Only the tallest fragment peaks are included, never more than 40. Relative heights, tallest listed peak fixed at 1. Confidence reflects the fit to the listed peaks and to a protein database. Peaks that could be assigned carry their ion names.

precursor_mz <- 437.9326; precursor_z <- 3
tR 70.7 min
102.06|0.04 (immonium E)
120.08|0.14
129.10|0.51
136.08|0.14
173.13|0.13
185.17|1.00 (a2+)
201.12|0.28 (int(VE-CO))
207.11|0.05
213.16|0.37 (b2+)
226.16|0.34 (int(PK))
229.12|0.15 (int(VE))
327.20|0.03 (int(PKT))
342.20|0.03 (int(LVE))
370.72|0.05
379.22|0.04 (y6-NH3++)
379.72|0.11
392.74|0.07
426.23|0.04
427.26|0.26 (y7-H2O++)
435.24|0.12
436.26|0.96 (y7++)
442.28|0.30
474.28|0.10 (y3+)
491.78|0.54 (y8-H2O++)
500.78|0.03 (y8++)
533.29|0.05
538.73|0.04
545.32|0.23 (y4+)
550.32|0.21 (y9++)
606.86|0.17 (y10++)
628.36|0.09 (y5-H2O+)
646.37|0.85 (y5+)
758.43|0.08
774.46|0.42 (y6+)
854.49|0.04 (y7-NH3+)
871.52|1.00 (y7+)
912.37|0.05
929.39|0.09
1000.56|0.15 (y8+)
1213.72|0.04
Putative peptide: VLVEPKTAWRL
Reliability: 0.99
Molecular formula: C62H102N16O15; Theoretical neutral mass: 1310.7711 Da; Mass error: +3.7 ppm; Cleavages seen: 8 of 10; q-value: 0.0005; From protein: 2',3'-cyclic-nucleotide 3'-phosphodiesterase (CNP, P09543); Position in protein: 146-156; Protein's organism: Homo sapiens; Order not shown by the fragments: W9-L11

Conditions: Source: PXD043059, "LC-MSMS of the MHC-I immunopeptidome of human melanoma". The biological material was derived from Homo sapiens. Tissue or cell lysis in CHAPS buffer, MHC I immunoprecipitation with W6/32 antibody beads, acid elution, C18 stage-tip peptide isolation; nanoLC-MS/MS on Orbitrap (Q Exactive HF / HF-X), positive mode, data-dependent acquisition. Sample details: extract: MHC class I immunoprecipitated peptides. The peptides were analyzed without enzymatic digestion.